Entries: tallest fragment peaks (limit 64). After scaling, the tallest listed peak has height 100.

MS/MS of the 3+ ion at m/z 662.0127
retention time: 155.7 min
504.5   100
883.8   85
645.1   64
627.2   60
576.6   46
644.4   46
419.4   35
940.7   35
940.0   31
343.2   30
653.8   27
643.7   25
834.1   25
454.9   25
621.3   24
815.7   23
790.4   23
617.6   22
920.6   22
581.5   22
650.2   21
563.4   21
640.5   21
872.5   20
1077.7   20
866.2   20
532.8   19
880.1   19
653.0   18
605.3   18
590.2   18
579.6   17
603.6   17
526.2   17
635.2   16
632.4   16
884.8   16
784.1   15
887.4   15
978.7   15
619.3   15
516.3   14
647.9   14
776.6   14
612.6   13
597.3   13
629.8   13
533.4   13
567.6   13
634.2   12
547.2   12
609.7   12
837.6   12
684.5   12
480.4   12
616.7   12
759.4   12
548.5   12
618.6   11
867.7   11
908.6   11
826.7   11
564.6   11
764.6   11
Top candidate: QNVVPTVVAVGSDVDADVLS - probable, 90%
Modifications: none
Elemental formula: C85H142N22O32
Calculated mass: 1983.0161 Da
Error: +0.1 ppm
Bond coverage: 10 of 19
Labelled peaks: 419.4 -> b(8)++, 504.5 -> b(10)++ or y(5), 532.8 -> b(11)++, 576.6 -> b(12)++, 619.3 -> y(6), 634.2 -> b(13)++, 776.6 -> b(16)++, 834.1 -> b(17)++, 837.6 -> b(8), 883.8 -> b(18)++, 908.6 -> b(9), 940.0 -> b(19)++

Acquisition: Sample origin: Sus scrofa domesticus. Experimental condition: material: decellularized breast fatty tissue extracellular matrix. Proteins were proteolysed with trypsin. Instrument used: LTQ Orbitrap Elite. The fragment scans are low resolution (about ±0.5 m/z).